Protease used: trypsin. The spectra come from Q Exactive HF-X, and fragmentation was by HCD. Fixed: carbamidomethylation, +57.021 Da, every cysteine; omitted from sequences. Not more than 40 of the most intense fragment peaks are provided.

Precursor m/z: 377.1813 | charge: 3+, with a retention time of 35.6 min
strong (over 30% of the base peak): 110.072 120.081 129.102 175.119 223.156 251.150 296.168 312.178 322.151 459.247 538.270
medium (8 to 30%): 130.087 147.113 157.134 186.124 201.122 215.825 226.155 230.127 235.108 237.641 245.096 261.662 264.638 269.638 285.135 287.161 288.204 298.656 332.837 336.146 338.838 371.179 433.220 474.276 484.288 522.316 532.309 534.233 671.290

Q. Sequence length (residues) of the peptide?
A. Residue count: 8.

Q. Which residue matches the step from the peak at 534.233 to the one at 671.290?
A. Measured gap 137.057 versus residue mass 137.059: a match to histidine (H).

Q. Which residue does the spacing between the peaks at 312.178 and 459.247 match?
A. The gap is 147.069, which matches phenylalanine (F), residue mass 147.068.

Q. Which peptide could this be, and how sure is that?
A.
1. DFRDHFHR (prob. 99%)

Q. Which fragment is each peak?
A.
imm(H)	110.072
imm(F)	120.081
y1	175.119
y2	312.178
y3	459.247
y7^3	338.838
b4	534.233
y3^2	230.127
HF internal	285.135
b5	671.290
a2	235.108
prec-H2O^3	371.179
y4^2	298.656
b2-H2O	245.096
b5^2	336.146